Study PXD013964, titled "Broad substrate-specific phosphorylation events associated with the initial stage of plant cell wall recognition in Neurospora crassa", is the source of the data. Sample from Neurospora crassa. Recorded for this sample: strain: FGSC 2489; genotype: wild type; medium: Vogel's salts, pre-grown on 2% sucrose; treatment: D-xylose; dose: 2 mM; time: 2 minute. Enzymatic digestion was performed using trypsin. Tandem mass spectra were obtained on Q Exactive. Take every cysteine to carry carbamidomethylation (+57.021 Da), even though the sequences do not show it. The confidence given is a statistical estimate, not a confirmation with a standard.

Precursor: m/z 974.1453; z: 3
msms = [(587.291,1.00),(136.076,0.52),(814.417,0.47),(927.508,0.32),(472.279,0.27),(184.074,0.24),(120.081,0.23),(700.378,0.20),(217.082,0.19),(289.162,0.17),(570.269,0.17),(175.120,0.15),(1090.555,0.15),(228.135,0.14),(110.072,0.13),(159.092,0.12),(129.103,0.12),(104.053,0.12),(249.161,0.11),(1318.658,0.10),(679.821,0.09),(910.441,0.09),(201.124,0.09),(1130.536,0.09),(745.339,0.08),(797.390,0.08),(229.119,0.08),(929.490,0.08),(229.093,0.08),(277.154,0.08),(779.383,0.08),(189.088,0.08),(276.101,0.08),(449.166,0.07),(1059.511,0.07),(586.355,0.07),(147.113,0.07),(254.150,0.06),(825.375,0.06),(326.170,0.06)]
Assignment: SEYSLTQHLANNMIDLYINLPSNNR (confident)
Mods: none | Elemental formula: C126H198N36O42S | Theoretical neutral mass: 2919.4185 Da | Precursor mass error: -1.5 ppm | Matched intensity: 75% | Backbone bonds with an ion: 13 of 24 | Protein: Multifunctional protein pyr-3 (pyr-3, Q7S8A6) | Organism: Neurospora crassa | Order not shown by the fragments: S1-E2, Y3-L9, D15-L16, P21-N23
Ions assigned:
175.120 → y1
289.162 → y2
587.291 → y5
700.378 → y6
814.417 → y7
927.508 → y8
1090.555 → y9
1318.658 → y11
217.082 → b2
1059.511 → b9
1130.536 → b10
679.821 → b12++
745.339 → b13++
570.269 → y5-NH3
797.390 → y7-NH3
449.166 → b4-H2O
189.088 → a2
201.124 → int. SL
228.135 → int. IN
229.093 → int. NN
229.119 → int. ID
249.161 → int. LY-CO
277.154 → int. LY
104.053 → immonium M
110.072 → immonium H
136.076 → immonium Y